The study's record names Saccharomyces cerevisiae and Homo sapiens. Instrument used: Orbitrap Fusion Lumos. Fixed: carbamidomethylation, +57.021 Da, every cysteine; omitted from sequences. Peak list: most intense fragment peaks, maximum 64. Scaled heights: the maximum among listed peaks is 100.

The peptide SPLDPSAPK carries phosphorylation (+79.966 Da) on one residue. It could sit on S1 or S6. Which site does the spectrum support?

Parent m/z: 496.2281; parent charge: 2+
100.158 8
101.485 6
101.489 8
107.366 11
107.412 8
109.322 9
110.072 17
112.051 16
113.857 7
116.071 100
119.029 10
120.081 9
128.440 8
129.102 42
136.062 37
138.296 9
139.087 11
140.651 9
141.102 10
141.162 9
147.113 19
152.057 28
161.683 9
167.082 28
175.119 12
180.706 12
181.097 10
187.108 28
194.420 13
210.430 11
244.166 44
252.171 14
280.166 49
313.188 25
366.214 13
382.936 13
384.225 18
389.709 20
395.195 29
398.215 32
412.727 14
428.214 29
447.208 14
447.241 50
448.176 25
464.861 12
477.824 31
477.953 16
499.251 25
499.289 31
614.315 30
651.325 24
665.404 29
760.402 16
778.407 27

site: S1 | peptide: S[+79.9663]PLDPSAPK. It is S1, and not S6, that fits y8(2+) at 412.727, y5 at 499.289 and y6 at 614.315.

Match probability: 99%
Fragment assignments: 129.102 [y1-18], 147.113 [y1], 167.082 [b2-98], 244.166 [y2], 280.166 [b3-98], 384.225 [y4-18], 395.195 [b4-98], 412.727 [y8(2+)], 447.241 [precursor-98(2+)], 499.289 [y5], 614.315 [y6]